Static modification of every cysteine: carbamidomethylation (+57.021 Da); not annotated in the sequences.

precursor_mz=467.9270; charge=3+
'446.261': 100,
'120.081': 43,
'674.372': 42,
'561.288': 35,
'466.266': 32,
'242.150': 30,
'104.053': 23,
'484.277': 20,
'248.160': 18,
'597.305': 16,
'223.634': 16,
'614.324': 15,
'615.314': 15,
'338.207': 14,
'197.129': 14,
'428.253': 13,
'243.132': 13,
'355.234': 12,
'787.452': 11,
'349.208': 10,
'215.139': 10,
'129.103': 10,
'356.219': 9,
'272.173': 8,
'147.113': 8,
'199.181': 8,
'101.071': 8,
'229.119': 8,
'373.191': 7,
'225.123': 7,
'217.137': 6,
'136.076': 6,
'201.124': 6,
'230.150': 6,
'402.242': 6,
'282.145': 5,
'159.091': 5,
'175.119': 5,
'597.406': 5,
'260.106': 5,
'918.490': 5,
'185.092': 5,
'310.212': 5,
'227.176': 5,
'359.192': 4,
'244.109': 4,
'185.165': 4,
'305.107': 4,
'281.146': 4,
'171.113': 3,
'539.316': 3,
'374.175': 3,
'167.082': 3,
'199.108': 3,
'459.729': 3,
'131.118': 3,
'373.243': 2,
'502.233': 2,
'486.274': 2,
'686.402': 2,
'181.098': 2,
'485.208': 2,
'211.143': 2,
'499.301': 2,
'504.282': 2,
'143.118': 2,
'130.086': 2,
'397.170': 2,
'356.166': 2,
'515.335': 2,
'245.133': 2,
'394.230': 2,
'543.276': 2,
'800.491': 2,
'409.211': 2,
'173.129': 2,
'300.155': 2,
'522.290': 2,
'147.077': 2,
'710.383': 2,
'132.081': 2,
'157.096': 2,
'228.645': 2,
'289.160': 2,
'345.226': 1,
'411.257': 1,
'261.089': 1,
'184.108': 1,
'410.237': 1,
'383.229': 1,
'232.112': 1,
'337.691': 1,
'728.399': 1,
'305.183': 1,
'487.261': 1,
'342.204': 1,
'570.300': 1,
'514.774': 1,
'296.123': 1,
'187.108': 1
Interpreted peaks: 147.113: y1, 248.160: y2, 349.208: y3, 446.261: y4, 223.634: y4^2+, 561.288: y5, 281.146: y5^2+, 674.372: y6, 337.691: y6^2+, 787.452: y7, 394.230: y7^2+, 918.490: y8, 243.132: b2, 356.219: b3, 484.277: b4, 615.314: b5, 728.399: b6, 129.103: y1-H2O, 130.086: y1-NH3, 230.150: y2-H2O, 428.253: y4-H2O, 543.276: y5-H2O, 514.774: y9-H2O^2+, 225.123: b2-H2O, 338.207: b3-H2O, 466.266: b4-H2O, 597.305: b5-H2O, 710.383: b6-H2O, 215.139: a2, 171.113: internal PT-CO, 181.098: internal PT-H2O, 199.108: internal PT, 199.181: internal LL-CO, 201.124: internal ID-CO, 217.137: internal ML-CO, 227.176: internal LL, 229.119: internal ID, 232.112: internal QM-CO, 242.150: internal LQ, 245.133: internal ML, 260.106: internal QM, 282.145: internal PTT-H2O, 300.155: internal PTT, 342.204: internal LID, 355.234: internal LLQ, 373.191: internal LQM, 486.274: internal LLQM, 101.071: imm Q, 104.053: imm M
Ranked matches:
- ELLQMLIDPTTK (confidence 99%)
Mods: none
Chemical formula: C62H108N14O20S
Theoretical neutral mass: 1400.7585 Da
Bond coverage: 10 of 11
Protein match: Very long-chain specific acyl-CoA dehydrogenase, mitochondrial (PSYICH_LOCUS4411, A0A9P0CMP5)
Residues: 77-88
Taxon: Psylliodes chrysocephalus

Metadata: The material is from Psylliodes chrysocephalus. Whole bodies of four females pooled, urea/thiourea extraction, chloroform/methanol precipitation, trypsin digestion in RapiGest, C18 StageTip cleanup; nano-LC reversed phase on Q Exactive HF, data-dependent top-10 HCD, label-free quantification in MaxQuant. Sample details: material: whole body, adult females (pool of 4). Protein cleavage by trypsin. Fragmentation technique: HCD.